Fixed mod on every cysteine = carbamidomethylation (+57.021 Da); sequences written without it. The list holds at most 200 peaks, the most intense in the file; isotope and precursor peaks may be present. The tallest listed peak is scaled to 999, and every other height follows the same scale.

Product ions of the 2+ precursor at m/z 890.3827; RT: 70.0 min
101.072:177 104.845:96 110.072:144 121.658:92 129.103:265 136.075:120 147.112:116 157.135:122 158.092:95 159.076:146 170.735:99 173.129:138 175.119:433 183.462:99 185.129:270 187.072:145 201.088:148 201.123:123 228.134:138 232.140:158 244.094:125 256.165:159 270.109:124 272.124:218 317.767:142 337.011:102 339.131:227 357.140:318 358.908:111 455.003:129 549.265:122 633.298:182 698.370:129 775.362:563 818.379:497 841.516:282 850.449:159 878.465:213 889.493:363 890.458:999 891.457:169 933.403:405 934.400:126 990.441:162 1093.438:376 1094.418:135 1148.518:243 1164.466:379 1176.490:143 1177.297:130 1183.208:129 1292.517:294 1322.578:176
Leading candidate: DATSLQACDGQANESGR
Chance of being right: 0.99
Mods: only the fixed ones
Molecular formula: C67H110N24O31S
Monoisotopic mass: 1778.7490 Da
Organism: Bordetella bronchiseptica
Precursor neutral mass: 1778.751 Da
Ions assigned:
| m/z | ion |
|---|---|
| 101.072 | Q immonium |
| 158.092 | y1-NH3 |
| 159.076 | a2 |
| 175.119 | y1 |
| 187.072 | b2 |
| 232.140 | y2 |
| 270.109 | b3-H2O |
| 357.140 | b4-H2O |
| 633.298 | y6 |
| 818.379 | y8 |
| 933.403 | y9 |
| 934.400 | y9+i |
| 1093.438 | y10 |
| 1164.466 | y11 |
| 1292.517 | y12 |

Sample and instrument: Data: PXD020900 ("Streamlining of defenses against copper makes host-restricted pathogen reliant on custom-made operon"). Biological source: Bordetella bronchiseptica. The sample: material: cells; medium: Stainer-Scholte medium. For digestion, trypsin was used. Data acquired on Q Exactive.